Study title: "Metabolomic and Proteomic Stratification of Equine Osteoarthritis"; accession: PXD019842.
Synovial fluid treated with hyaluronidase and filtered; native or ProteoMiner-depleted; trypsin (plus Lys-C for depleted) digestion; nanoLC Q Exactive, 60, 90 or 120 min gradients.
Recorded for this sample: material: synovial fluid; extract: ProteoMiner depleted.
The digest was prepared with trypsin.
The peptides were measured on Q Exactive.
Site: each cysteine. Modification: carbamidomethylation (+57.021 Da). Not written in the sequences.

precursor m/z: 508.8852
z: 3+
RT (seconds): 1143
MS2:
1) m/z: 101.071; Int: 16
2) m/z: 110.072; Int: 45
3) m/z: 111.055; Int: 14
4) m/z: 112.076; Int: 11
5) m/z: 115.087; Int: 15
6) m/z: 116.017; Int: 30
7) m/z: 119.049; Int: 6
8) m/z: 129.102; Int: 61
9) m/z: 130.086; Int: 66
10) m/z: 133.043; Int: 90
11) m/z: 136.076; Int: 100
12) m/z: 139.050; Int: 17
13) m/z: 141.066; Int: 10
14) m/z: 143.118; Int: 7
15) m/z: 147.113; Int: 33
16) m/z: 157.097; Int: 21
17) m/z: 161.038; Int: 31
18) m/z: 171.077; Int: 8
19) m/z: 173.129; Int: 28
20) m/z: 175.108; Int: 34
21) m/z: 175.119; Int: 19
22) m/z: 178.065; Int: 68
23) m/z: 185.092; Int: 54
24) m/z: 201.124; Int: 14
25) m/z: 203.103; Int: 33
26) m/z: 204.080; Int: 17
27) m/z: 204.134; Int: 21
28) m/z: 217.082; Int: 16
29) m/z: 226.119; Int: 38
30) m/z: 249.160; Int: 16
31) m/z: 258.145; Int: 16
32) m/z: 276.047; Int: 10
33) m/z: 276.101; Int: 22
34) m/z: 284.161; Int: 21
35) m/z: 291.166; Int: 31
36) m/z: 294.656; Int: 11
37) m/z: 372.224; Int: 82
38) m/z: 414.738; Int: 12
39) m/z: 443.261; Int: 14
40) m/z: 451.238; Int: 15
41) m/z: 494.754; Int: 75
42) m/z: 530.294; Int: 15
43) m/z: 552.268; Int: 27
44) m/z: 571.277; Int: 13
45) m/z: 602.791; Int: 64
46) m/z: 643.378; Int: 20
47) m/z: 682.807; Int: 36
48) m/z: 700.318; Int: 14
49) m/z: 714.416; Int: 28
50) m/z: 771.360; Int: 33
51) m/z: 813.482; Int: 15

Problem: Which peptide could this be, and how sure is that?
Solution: CCTDSLAERRPC [0.99]

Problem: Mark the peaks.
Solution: y2 at 276.101, y4^2+ at 294.656, y7^2+ at 451.238, y8^2+ at 494.754, y9^2+ at 552.268, y10^2+ at 602.791, y11^2+ at 682.807, y1-H2O at 161.038, y4-NH3 at 571.277, y5-NH3 at 700.318, y6-NH3 at 771.360, a1 at 133.043